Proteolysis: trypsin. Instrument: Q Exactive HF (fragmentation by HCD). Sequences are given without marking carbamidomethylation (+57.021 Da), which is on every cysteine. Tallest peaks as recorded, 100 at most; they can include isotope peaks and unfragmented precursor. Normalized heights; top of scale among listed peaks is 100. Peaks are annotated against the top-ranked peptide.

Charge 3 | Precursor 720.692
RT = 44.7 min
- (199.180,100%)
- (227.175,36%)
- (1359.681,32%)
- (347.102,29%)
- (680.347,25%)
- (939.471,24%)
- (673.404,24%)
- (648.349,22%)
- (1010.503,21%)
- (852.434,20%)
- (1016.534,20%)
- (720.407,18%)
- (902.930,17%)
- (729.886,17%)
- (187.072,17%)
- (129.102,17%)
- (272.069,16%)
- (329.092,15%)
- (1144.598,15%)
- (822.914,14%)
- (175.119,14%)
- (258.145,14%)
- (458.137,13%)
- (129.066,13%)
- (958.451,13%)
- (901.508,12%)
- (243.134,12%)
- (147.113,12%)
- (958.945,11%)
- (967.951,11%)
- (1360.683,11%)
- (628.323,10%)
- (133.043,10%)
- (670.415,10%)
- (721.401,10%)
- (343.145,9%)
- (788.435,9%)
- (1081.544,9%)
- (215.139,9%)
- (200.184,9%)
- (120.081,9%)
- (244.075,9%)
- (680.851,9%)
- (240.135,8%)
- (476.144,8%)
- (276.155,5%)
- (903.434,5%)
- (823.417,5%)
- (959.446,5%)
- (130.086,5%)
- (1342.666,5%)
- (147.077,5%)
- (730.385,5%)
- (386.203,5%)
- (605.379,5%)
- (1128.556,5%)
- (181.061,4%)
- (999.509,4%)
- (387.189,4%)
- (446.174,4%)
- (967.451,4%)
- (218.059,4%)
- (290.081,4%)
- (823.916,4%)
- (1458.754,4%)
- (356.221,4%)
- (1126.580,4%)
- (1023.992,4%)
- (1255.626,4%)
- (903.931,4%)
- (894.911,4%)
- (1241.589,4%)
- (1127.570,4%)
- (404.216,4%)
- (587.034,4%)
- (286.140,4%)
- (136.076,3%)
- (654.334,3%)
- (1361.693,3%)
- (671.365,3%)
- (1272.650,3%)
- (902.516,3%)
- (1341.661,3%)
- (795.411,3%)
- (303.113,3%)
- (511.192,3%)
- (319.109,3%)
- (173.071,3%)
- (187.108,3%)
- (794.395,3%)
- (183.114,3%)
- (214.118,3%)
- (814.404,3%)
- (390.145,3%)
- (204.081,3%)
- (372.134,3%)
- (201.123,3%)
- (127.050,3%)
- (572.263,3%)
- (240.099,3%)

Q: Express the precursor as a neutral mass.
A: (m/z − 1.00728) × 3 = 2159.054 Da.

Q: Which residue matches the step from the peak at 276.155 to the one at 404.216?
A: It works out to 128.061, which fits glutamine (Q) (residue mass 128.059).

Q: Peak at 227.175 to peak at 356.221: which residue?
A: Delta = 129.046; match: glutamate (E) (residue mass 129.043).

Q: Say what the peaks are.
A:
  147.113 y1 +K
  276.155 y2 +E
  404.216 y3 +Q
  673.404 y5 +RI
  788.435 y6 +D
  901.508 y7 +I
  1016.534 y8 +D
  1144.598 y9 +Q
  1272.650 y10 +Q
  1359.681 y11 +S
  680.347 y11²⁺
  1458.754 y12 +V
  729.886 y12²⁺
  794.395 y13²⁺ +E
  822.914 y14²⁺ +G
  902.930 y15²⁺ +C
  967.451 y16²⁺ +E
  1023.992 y17²⁺ +L
  227.175 b2 +LL
  356.221 b3 +E
  129.102 y1-H2O
  130.086 y1-NH3
  258.145 y2-H2O
  386.203 y3-H2O
  387.189 y3-NH3
  999.509 y8-NH3
  1126.580 y9-H2O
  1255.626 y10-NH3
  628.323 y10-NH3²⁺
  1341.661 y11-H2O
  1342.666 y11-NH3
  814.404 y14-NH3²⁺
  958.451 y16-H2O²⁺
  199.180 a2
  187.072 GE internal
  187.108 VS internal
  215.139 LE-CO internal
  218.059 CG internal
  243.134 LE internal
  272.069 EC-H2O internal
  286.140 GEV internal
  290.081 EC internal
  329.092 ECG-H2O internal
  347.102 ECG internal
  446.174 CGEV internal
  476.144 ECGE internal
  133.043 imm. C(cam)
  200.184 a2 M+1
  680.851 y11²⁺ M+1
  730.385 y12²⁺ M+1
  823.417 y14²⁺ M+1
  823.916 y14²⁺ M+2
  902.516 y7 M+1
  903.434 y15²⁺ M+1
  903.931 y15²⁺ M+2
  958.945 y16-H2O²⁺ M+1
  959.446 y16-H2O²⁺ M+2
  1360.683 y11 M+1
  1361.693 y11 M+2

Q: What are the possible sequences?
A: LLECGEVSQQDIDRIQEK
Chance of being right: 99%
Not ruled out: none in contention

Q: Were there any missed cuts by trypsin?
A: Number missed: 1, directly after R14.

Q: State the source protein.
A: 2-oxoglutarate dehydrogenase, mitochondrial (At3g55410, F4IWV2), residues 532 to 549; the same sequence is also encoded elsewhere (other genes: 2).

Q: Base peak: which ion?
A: The peak at m/z 199.180 belongs to a2, i.e. the first 2 residues (LL), charge 1+, minus CO.